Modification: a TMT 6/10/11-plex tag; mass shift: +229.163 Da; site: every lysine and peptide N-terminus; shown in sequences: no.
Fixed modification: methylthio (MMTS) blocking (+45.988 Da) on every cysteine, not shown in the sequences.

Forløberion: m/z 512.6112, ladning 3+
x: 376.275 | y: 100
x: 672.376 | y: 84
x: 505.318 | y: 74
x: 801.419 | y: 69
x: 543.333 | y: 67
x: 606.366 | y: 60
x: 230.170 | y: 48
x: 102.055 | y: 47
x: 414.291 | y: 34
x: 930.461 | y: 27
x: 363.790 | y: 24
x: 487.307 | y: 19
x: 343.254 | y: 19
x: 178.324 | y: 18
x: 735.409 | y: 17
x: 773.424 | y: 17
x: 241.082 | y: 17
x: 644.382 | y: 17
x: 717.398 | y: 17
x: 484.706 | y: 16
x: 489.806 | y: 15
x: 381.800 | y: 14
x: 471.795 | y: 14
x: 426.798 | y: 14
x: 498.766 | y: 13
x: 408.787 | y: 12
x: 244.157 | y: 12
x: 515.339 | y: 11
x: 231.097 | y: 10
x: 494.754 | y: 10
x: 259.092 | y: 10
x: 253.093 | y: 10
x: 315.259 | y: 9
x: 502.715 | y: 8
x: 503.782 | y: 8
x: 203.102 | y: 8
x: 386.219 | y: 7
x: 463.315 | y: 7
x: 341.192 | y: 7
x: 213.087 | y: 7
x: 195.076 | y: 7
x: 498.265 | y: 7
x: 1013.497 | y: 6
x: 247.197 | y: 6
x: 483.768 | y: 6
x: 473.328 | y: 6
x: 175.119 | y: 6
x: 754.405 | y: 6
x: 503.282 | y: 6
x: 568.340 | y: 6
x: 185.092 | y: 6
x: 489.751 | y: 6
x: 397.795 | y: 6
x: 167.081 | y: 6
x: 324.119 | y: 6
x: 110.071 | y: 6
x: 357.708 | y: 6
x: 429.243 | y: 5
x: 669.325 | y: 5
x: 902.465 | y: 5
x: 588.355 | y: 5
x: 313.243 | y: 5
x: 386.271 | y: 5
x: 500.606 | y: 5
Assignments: y1 = 376.275, y2 = 505.318, y3 = 606.366, y4 = 735.409, b1 = 343.254, b2 = 414.291, b3 = 543.333, b4 = 672.376, b5 = 801.419, b6 = 930.461, y2-H2O = 487.307, y2-H2O²⁺ = 244.157, y3-H2O = 588.355, y4-H2O = 717.398, b7-H2O = 1013.497, a1 = 315.259, a3 = 515.339, a4 = 644.382, a5 = 773.424, a6 = 902.465, internal ET-CO = 203.102, internal ET-H2O = 213.087, internal ET = 231.097, internal Q[Deamidated]E-H2O = 241.082, internal Q[Deamidated]E = 259.092, immonium E = 102.055, intact tag = 230.170
Rank 1: LAQ[Deamidated]EEETEK
Assignment confidence: firm, 99%
Chemical formula: C60[13C]8H112N12[15N]2O25; Calculated monoisotopic mass: 1534.8132 Da; Bond coverage: 8 of 8; From protein: Ankyrin repeat domain-containing protein 2 (Ankrd2, Q9WV06); Taxon: Mus musculus

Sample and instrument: The sample was sourced from Mus musculus. Experimental condition: strain: C57BL/6J; material: quadriceps muscle; extract: TiO2 phosphopeptide enrichment (acetyl-lysine flow-through); sex: female; mixed groups: young, aged, aged + Corylin, pooled reference. Proteins were proteolysed with trypsin. Mass spectrometer: Orbitrap Fusion Lumos.